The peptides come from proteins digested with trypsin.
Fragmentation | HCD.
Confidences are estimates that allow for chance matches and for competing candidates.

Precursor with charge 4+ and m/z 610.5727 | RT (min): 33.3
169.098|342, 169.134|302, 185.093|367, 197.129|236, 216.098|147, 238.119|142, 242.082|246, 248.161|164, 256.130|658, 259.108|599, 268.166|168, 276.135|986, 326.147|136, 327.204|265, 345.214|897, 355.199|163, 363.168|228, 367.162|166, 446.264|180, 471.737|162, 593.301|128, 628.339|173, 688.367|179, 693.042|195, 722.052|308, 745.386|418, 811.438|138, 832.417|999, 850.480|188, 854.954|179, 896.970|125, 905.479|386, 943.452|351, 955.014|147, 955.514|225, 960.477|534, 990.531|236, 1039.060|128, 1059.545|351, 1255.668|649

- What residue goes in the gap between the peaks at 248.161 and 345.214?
  The peaks are 97.053 apart, matching proline (P) with residue mass 97.053.

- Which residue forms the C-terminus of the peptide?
  Lysine, written K.

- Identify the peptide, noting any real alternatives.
  1. FQSPAVTSHTKPVVQSGNQTPTK - confident

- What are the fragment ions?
  PA internal (169.098); PV-CO internal (169.134); SP internal (185.093); PV internal (197.129); QS internal (216.098); SPA-H2O internal (238.119); y2+ (248.161); SPA internal (256.130); b2-NH3+ (259.108); PAV internal (268.166); b2+ (276.135); TSH internal (326.147); y3-H2O+ (327.204); y3+ (345.214); SPAV internal (355.199); b3+ (363.168); y4+ (446.264); y9-H2O++ (471.737); y12++ (628.339); y6+ (688.367); y20+++ (693.042); y21+++ (722.052); y7+ (745.386); y15++ (811.438); y8+ (832.417); y16++ (854.954); y17-NH3++ (896.970); y17++ (905.479); y9-NH3+ (943.452); y18++ (955.014); y18++ isotope (955.514); y9+ (960.477); y19++ (990.531); y20++ (1039.060); y10+ (1059.545); y12+ (1255.668)